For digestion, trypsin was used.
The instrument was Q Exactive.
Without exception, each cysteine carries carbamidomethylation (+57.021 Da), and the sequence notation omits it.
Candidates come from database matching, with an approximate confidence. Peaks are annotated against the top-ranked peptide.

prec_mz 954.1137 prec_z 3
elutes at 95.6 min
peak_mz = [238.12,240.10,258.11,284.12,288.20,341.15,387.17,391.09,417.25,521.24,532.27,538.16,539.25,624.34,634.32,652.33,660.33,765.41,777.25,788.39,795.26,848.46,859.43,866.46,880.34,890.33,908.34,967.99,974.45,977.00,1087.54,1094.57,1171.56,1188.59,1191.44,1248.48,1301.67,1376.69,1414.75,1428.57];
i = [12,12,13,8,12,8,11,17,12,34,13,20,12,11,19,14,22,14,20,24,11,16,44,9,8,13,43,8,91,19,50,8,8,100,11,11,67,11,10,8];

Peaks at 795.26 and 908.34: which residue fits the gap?
The two peaks differ by 113.08; this matches leucine or isoleucine (L/I), residue mass 113.08.

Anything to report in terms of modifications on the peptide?
Modifications to report: none.

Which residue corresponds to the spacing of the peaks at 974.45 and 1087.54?
Gap 113.09: leucine or isoleucine (L/I), residue mass 113.08.

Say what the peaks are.
288.20: y2 +LR, 417.25: y3 +E, 532.27: y4 +D, 660.33: y5 +Q, 788.39: y6 +Q, 859.43: y7 +A, 974.45: y8 +D, 1087.54: y9 +L, 1188.59: y10 +T, 1301.67: y11 +I, 1414.75: y12 +I, 977.00: y18^2+, 258.11: b2 +EQ, 795.26: b6, 908.34: b7 +I, 1248.48: b11, 1171.56: y10-17, 967.99: y18-18^2+, 240.10: b2-18, 387.17: b3-18, 777.25: b6-18, 890.33: b7-18, 1428.57: b13-18, 284.12: internal PDA, 341.15: internal PDAG, 391.09: internal CDD, 538.16: internal FCDD, 539.25: internal PDAGPT

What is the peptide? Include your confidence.
EQFCDDIPDAGPTIITLDAQQDELR
Probability correct: 99%

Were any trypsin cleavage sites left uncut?
None were missed.